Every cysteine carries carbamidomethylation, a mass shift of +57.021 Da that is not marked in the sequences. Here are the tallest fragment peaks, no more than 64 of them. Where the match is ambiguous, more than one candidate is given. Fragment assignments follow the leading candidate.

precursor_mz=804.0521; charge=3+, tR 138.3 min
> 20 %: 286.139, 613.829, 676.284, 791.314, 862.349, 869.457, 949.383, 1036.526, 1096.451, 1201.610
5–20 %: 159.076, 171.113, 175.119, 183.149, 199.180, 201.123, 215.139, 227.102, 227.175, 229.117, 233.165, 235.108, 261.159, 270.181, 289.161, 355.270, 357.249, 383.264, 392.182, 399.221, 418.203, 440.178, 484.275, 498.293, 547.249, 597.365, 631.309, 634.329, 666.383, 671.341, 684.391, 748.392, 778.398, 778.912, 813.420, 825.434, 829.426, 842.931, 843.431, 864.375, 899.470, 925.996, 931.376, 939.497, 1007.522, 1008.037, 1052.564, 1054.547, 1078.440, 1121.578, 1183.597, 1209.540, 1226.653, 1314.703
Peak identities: 175.12 -> y1; 289.16 -> y2; 418.20 -> y3; 547.25 -> y4; 676.28 -> y5; 791.31 -> y6; 862.35 -> y7; 949.38 -> y8; 1096.45 -> y9; 1209.54 -> y10; 270.18 -> b3; 383.26 -> b4; 498.29 -> b5; 597.37 -> b6; 684.39 -> b7; 1054.55 -> b11; 1201.61 -> b12; 1314.70 -> b13; 931.38 -> y8-H2O; 1078.44 -> y9-H2O; 666.38 -> b7-H2O; 1036.53 -> b11-H2O; 1183.60 -> b12-H2O; 355.27 -> a4; 159.08 -> internal SA; 171.11 -> internal GL; 199.18 -> internal LI-CO; 201.12 -> internal ID-CO; 227.10 -> internal PE; 227.18 -> internal LI; 229.12 -> internal ID; 233.17 -> internal FL-CO; 235.11 -> internal SF; 261.16 -> internal FL; 399.22 -> internal GLID; 631.31 -> internal PEGSFL
Putative peptide: VGLIDVSPEGSFLFSADEEENR - 99%
Modified residues: none | Theoretical neutral mass: 2409.1336 Da | Mass error: +0.4 ppm | Cleavages seen: 16 of 21 | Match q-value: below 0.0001 | Protein match: ATPase dynein-related AAA domain-containing protein (aq_2011, O67811) | Position in protein: 259-280 | Order not shown by the fragments: V1-L3, P8-S11

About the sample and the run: The biological source of the sample is Aquifex aeolicus. Conditions of this sample: strain: VF5; material: cells; medium: SME mineral medium with H2/CO2 and thiosulfate; time: late exponential phase; extract: soluble fraction. The protease here was trypsin. Acquisition details: instrument Q Exactive, fragmentation HCD.